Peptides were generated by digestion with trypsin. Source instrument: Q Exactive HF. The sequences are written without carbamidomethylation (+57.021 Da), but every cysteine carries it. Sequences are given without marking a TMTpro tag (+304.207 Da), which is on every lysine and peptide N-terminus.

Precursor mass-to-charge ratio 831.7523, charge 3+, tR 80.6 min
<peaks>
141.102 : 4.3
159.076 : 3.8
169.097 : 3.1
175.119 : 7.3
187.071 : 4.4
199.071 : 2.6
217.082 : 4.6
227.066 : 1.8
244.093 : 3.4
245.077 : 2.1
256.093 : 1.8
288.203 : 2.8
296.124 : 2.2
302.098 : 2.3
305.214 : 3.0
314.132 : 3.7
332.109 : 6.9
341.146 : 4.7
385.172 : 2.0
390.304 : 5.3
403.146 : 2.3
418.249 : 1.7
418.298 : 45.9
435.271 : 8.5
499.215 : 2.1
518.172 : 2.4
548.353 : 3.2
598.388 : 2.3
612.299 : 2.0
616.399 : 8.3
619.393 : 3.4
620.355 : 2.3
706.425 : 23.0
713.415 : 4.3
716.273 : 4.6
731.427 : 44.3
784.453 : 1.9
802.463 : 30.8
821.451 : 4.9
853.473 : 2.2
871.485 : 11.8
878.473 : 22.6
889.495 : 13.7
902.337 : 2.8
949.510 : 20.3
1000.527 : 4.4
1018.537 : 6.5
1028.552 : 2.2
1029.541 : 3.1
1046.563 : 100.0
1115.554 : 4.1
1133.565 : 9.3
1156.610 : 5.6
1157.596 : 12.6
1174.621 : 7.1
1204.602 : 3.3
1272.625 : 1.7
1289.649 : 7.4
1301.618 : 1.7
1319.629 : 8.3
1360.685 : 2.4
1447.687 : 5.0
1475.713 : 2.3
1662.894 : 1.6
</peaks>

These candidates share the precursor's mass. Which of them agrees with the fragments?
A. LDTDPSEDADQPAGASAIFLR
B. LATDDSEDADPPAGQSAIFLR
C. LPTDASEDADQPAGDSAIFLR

The peptide is LPTDASEDADQPAGDSAIFLR (C). Matched b and y ion counts: 7 for A, 7 for B and 24 for C.

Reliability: very strong, 99%
Marked peaks:
1046.563	y10
418.298	b1
731.427	b4
802.463	b5
706.425	y6
878.473	y8
949.510	y9
889.495	b6
1157.596	y11-NH3
871.485	b6-H2O
1133.565	b8
435.271	y3
616.399	b3
1319.629	b10
1289.649	y12
175.119	y1
1174.621	y11
332.109	SED internal
1018.537	b7
1156.610	y11-H2O
390.304	a1
1447.687	b11
821.451	y7
341.146	DQP internal
217.082	TD internal
187.071	DA internal
1000.527	b7-H2O
713.415	b4-H2O
141.102	PA-CO internal
1115.554	b8-H2O
159.076	AS internal
314.132	PTD internal
619.393	y5
244.093	DQ internal
1204.602	b9
548.353	y4
169.097	PA internal
1029.541	y10-NH3
305.214	intact tag
288.203	y2
199.071	TD-H2O internal
1360.685	y13
598.388	b3-H2O
403.146	DASE internal
302.098	DAD internal
1475.713	y14
1028.552	y10-H2O
296.124	PTD-H2O internal
245.077	ED internal
499.215	PAGDSA internal
385.172	PTDA internal
784.453	b5-H2O
227.066	ED-H2O internal
1301.618	b10-H2O
418.249	y3-NH3
1272.625	y12-NH3